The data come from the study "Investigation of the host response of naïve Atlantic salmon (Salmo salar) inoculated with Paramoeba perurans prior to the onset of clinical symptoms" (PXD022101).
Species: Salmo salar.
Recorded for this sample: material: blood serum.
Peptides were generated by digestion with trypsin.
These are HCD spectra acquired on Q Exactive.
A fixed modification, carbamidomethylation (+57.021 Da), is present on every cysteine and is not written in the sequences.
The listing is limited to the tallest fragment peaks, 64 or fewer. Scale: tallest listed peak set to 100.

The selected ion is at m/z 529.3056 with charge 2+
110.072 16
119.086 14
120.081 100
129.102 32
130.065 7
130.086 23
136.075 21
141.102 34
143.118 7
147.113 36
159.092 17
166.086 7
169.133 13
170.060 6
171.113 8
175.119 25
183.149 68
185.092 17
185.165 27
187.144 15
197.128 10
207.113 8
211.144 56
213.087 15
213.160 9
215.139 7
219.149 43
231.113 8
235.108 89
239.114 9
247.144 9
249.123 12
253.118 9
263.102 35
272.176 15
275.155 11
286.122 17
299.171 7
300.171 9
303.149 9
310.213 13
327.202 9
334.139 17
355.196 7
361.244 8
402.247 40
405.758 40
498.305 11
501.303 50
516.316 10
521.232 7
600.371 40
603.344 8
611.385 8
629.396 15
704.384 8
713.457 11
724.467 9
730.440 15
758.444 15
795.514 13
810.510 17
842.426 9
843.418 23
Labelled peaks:
- 110.072: immonium H
- 120.081: immonium F
- 129.102: y1-H2O
- 130.086: y1-NH3
- 147.113: y1
- 235.108: a2
- 263.102: b2
- 334.139: b3
- 361.244: y3
- 498.305: y4
- 611.385: y5
- 724.467: y6
- 795.514: y7
Putative peptide: DFALIHTIK - near certain, 99%
Share of listed intensity explained: 31%
Cleavages seen: 6 of 8
Precursor neutral mass: 1056.597 Da
Cleavage: one end was not made by the enzyme